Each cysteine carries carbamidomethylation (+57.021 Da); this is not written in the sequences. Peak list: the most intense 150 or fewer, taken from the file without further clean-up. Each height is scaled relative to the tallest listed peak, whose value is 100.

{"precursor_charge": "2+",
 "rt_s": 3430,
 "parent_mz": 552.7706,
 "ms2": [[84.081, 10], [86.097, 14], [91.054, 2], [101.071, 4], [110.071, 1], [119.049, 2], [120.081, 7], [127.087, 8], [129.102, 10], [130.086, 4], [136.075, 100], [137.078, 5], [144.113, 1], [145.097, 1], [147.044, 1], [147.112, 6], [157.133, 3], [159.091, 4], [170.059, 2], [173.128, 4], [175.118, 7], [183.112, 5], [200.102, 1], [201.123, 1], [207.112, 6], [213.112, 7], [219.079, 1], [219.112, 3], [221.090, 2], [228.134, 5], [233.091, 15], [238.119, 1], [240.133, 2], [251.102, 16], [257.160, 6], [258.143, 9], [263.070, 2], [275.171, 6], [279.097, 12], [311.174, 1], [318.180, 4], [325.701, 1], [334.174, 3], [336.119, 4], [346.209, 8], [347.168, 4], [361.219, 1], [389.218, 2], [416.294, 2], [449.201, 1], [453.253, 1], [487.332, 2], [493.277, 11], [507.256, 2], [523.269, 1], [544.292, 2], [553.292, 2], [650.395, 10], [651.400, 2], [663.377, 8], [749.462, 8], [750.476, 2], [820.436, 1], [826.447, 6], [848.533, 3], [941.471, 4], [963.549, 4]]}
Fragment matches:
y1 147.11
y2 275.17
y3 346.21
y4 493.28
y6 663.38
y7 826.45
y8 941.47
b2 279.10
y1-H2O 129.10
y1-NH3 130.09
y2-H2O 257.16
y2-NH3 258.14
a2 251.10
internal AQ 200.10
internal FA 219.11
internal YG 221.09
internal GIF 318.18
internal YGI 334.17
internal DYG 336.12
internal GIFA 389.22
internal DYGI 449.20
immonium K-NH3 84.08
immonium L/I 86.10
immonium Q 101.07
immonium F 120.08
immonium Y 136.08
immonium Y isotope 137.08
Peptide call: YDYGIFAQK 0.99
PTMs: none | Molecular formula: C53H73N11O15 | Theoretical neutral mass: 1103.5288 Da | Precursor error: -1.9 ppm | Share of listed intensity explained: 67% | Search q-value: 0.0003 | Residues the ladder does not order: G4-I5

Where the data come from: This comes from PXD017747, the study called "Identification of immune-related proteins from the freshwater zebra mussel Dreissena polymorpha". The origin of the sample is Dreissena polymorpha. Enzyme used for proteolysis: trypsin. Run on Q Exactive HF.